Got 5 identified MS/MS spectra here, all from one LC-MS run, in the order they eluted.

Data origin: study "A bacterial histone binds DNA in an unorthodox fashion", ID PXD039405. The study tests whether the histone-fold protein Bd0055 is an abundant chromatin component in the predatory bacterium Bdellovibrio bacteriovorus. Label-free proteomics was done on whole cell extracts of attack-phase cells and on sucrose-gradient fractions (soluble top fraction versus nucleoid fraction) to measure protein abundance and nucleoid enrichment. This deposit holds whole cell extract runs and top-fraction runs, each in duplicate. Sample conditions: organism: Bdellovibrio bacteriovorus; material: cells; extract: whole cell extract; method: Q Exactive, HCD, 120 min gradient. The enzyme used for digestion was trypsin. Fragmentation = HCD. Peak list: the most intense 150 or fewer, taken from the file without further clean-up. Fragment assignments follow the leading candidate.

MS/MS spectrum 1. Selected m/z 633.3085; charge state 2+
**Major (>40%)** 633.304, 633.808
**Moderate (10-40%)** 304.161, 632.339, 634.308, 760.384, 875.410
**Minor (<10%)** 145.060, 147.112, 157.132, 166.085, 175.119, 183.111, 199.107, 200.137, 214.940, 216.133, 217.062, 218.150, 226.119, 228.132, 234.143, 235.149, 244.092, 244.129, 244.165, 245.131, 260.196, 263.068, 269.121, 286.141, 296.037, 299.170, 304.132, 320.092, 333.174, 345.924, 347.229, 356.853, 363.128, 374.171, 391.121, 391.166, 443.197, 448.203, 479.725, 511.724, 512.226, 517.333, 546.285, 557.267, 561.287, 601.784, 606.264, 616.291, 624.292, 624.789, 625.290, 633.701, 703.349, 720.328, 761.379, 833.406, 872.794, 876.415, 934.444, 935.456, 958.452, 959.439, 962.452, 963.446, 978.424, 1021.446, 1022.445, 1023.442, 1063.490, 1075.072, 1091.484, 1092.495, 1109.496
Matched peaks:
  175.12 y(1) +R
  304.16 y(2) +E
  546.29 y(4) +LE
  228.13 b(2) +VQ
  299.17 b(3) +A
  720.33 b(7)
  833.41 b(8) +L
  962.45 b(9) +E
  1091.48 b(10) +E
  1021.45 y(9)-NH3
  200.14 a(2)
  624.29 p-H2O²⁺
  624.79 p-NH3²⁺
  633.30 p²⁺
  633.81 p²⁺ M+1
  634.31 p²⁺ M+2
  1092.50 b(10) M+1
Shortlist:
- VQAQAAELEER, carrying a sodium ion in place of a proton (+21.982 Da) at an undetermined site, 90%

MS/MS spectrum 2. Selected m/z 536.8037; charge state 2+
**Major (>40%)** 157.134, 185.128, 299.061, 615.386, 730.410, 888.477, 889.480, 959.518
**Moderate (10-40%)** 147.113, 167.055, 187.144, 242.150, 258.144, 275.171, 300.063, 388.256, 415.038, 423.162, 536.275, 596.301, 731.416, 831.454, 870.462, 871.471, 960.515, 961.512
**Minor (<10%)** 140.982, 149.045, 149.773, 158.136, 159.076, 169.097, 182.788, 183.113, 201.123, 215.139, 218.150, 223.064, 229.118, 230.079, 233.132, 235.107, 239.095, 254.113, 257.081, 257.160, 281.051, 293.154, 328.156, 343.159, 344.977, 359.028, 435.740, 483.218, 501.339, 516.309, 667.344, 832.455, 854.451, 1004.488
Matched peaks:
  147.11 y(1) +K
  275.17 y(2) +Q
  388.26 y(3) +L
  501.34 y(4) +I
  615.39 y(5) +N
  730.41 y(6) +N(+0.98)
  831.45 y(7) +T
  888.48 y(8) +G
  959.52 y(9) +A
  185.13 b(2) +LA
  242.15 b(3) +G
  257.16 y(2)-H2O
  258.14 y(2)-NH3
  870.46 y(8)-H2O
  435.74 y(8)-H2O²⁺
  667.34 b(7)-H2O
  157.13 a(2)
  159.08 internal-GT
  230.08 internal-N(+0.98)N
  343.16 internal-N(+0.98)NI
  158.14 a(2) M+1
  731.42 y(6) M+1
  832.46 y(7) M+1
  871.47 y(8)-H2O M+1
  889.48 y(8) M+1
  960.52 y(9) M+1
  961.51 y(9) M+2
Shortlist:
- LAGTN(+0.98)NILQK, 85%
- LAGTNN(+0.98)ILQK, 10%
Precursor mass error: +0.4 ppm
Matched intensity: 68%
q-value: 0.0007

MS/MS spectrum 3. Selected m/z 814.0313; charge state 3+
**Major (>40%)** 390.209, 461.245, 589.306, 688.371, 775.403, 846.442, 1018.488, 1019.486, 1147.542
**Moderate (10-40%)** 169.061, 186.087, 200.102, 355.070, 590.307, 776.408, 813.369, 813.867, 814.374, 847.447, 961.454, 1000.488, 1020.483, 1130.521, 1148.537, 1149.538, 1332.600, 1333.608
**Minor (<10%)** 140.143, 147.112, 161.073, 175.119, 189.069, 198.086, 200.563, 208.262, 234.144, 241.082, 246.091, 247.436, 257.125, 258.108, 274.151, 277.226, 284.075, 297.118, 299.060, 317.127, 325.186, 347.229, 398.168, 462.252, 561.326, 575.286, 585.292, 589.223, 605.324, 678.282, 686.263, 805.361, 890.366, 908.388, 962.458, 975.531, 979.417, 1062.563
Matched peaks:
  175.12 y(1) +R
  390.21 y(4) +GGT
  461.25 y(5) +A
  589.31 y(6) +Q
  688.37 y(7) +V
  775.40 y(8) +S
  846.44 y(9) +A
  1018.49 y(11) +GD
  1332.60 y(14) +GQE
  189.07 b(2) +GM
  246.09 b(3) +G
  317.13 b(4) +A
  908.39 b(9)
  979.42 b(10) +A
  1000.49 y(11)-H2O
  890.37 b(9)-H2O
  161.07 a(2)
  186.09 internal-QG
  200.10 internal-AQ
  257.13 internal-AQG
  258.11 internal-QE
  462.25 y(5) M+1
  590.31 y(6) M+1
  776.41 y(8) M+1
  847.45 y(9) M+1
  1019.49 y(11) M+1
  1020.48 y(11) M+2
  1333.61 y(14) M+1
Shortlist:
- GMGASDEFIAQGQEGDASVQAGGTR selected as M+1, 95%
Matched intensity: 65%
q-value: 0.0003

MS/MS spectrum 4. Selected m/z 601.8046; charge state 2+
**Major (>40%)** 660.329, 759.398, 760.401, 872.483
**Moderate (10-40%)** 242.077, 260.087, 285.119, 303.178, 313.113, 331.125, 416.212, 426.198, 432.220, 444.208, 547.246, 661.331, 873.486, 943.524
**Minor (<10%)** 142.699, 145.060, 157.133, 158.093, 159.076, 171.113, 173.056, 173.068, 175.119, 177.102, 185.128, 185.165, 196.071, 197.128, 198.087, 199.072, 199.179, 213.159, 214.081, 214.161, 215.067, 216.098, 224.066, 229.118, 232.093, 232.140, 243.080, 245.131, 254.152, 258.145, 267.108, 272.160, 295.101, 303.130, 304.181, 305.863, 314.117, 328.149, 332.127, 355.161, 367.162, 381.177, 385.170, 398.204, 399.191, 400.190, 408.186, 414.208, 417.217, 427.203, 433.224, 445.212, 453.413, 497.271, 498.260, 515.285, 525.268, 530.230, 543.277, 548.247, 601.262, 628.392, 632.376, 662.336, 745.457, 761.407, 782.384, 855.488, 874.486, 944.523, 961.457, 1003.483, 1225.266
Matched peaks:
  175.12 y(1) +R
  232.14 y(2) +G
  303.18 y(3) +A
  432.22 y(4) +E
  547.25 y(5) +D
  660.33 y(6) +I
  759.40 y(7) +V
  872.48 y(8) +L
  943.52 y(9) +A
  173.06 b(2) +N(+0.98)G
  260.09 b(3) +S
  331.13 b(4) +A
  444.21 b(5) +L
  543.28 b(6) +V
  158.09 y(1)-NH3
  414.21 y(4)-H2O
  242.08 b(3)-H2O
  313.11 b(4)-H2O
  426.20 b(5)-H2O
  525.27 b(6)-H2O
  145.06 a(2)
  232.09 a(3)
  303.13 a(4)
  416.21 a(5)
  515.29 a(6)
  157.13 internal-AL-CO
  159.08 internal-SA
  185.13 internal-AL
  185.17 internal-LV-CO
  198.09 internal-GSA-H2O
  213.16 internal-LV
  216.10 internal-GSA
  229.12 internal-ID
  254.15 internal-SAL-H2O
  272.16 internal-SAL
  243.08 b(3)-H2O M+1
  304.18 y(3) M+1
  314.12 b(4)-H2O M+1
  332.13 b(4) M+1
  417.22 a(5) M+1
  427.20 b(5)-H2O M+1
  433.22 y(4) M+1
  445.21 b(5) M+1
  548.25 y(5) M+1
  661.33 y(6) M+1
  662.34 y(6) M+2
  760.40 y(7) M+1
  761.41 y(7) M+2
  873.49 y(8) M+1
  874.49 y(8) M+2
  944.52 y(9) M+1
Shortlist:
- N(+0.98)GSALVIDEAGR, 99%
Precursor mass error: +0.6 ppm
Matched intensity: 89%
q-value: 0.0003

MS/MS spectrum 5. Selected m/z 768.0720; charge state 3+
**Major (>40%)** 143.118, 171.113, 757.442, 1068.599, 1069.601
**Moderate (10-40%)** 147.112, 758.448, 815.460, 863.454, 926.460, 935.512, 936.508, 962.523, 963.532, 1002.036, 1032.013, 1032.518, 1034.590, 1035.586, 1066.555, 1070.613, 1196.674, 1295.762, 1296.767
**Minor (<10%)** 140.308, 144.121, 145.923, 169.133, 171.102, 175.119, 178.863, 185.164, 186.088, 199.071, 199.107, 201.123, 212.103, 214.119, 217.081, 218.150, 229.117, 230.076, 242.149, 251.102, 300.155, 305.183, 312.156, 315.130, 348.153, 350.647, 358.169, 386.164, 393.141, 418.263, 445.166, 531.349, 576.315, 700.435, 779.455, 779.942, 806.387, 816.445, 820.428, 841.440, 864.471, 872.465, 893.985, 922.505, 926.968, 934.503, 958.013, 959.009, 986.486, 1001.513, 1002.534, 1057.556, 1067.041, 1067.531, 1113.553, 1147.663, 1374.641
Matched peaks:
  147.11 y(1) +K
  218.15 y(2) +A
  305.18 y(3) +S
  418.26 y(4) +L
  531.35 y(5) +L
  757.44 y(7) +PE
  872.47 y(8) +D
  1068.60 y(10) +PV
  1196.67 y(11) +K
  1295.76 y(12) +V
  779.46 y(14)²⁺ +YV
  893.99 y(16)²⁺ +ND
  958.01 y(18)²⁺ +GA
  1001.51 y(19)²⁺ +S
  171.11 b(2) +GI
  300.16 b(3) +E
  201.12 y(2)-NH3
  1057.56 y(20)-NH3²⁺
  143.12 a(2)
  186.09 internal-AN
  199.07 internal-ES-H2O
  217.08 internal-ES
  230.08 internal-ND
  312.16 internal-PVD
  393.14 internal-NDY
  144.12 a(2) M+1
  758.45 y(7) M+1
  1069.60 y(10) M+1
  1070.61 y(10) M+2
  1296.77 y(12) M+1
Shortlist:
- GIESGANDYVVKPVDPELLSAK selected as M+1, 99%
Matched intensity: 54%
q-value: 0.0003